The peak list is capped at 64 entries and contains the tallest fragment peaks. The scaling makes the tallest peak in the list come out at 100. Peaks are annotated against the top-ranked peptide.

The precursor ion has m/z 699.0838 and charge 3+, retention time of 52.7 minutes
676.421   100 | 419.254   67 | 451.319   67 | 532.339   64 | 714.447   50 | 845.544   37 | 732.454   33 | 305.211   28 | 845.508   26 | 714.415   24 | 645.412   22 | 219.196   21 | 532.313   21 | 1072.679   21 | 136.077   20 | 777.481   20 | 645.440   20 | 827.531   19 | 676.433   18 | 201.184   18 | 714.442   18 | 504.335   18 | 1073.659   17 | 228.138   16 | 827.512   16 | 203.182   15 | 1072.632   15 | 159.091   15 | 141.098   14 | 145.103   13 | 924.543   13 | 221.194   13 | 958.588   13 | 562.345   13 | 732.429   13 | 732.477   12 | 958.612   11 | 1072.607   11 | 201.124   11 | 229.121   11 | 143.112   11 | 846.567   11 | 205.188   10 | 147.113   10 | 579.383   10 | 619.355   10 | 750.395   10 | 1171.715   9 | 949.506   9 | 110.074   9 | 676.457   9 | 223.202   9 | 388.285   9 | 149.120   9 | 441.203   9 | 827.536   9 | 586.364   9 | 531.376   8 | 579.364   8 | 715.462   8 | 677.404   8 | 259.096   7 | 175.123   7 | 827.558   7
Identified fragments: 451.319 y1; 579.383 y2; 676.433 y3; 777.481 y4; 924.543 y5; 419.254 b1; 532.339 b2; 645.412 b3; 732.454 b4; 845.544 b5; 958.612 b6; 1072.679 b7; 1171.715 b8; 562.345 y2-NH3; 714.447 b4-H2O; 827.531 b5-H2O; 504.335 a2; 201.124 int IS; 305.211 tag ion
Peptide candidates:
* (itraq8)-NIISLLNVFTPQK(itraq8) (confidence 90%)
Error: -17.5 ppm; Matched intensity: 45%; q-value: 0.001; Residues the ladder does not order: none

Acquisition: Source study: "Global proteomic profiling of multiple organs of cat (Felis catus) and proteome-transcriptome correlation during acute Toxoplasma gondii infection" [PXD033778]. Organism(s): Felis catus. The sample: time: 7 days post-infection. Peptides were generated by digestion with trypsin. The measurements were made on TripleTOF 5600.